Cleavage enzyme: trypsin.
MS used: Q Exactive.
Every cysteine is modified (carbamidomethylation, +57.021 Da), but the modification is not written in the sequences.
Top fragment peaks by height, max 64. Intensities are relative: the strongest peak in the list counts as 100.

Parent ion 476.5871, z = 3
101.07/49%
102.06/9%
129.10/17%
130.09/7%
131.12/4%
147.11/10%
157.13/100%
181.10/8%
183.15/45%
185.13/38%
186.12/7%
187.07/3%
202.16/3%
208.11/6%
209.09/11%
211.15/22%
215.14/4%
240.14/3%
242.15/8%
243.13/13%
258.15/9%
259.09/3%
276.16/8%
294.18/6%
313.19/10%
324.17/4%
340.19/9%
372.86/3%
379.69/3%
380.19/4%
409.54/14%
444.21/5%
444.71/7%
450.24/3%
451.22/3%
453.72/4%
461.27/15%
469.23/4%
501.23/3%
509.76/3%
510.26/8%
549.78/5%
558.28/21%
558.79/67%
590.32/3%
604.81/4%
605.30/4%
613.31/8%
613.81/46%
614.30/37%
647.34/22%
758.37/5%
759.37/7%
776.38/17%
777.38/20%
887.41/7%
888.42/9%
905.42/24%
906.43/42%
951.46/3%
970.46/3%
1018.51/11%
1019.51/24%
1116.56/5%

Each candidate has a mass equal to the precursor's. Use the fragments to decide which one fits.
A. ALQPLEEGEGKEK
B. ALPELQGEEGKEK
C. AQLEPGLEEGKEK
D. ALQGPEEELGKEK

A.

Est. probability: 99%
Ion assignments: Q immonium (101.07), E immonium (102.06), y1-H2O (129.10), y1-NH3 (130.09), y1 (147.11), a2 (157.13), int(PL-CO) (183.15), b2 (185.13), int(GK) (186.12), int(EG) (187.07), int(PL) (211.15), int(LE-CO) (215.14), int(LQ) (242.15), int(LE) (243.13), y2-H2O (258.15), int(EE) (259.09), y2 (276.16), b3 (313.19), y6++ (324.17), int(PLE) (340.19), y7-H2O++ (379.69), y8-H2O++ (444.21), y4 (461.27), int(PLEE) (469.23), y9++ (509.76), y10++ (558.28), y5 (590.32), y11-H2O++ (613.31), y6 (647.34), y7-H2O (758.37), y7 (776.38), y8-H2O (887.41), y8 (905.42), y9 (1018.51)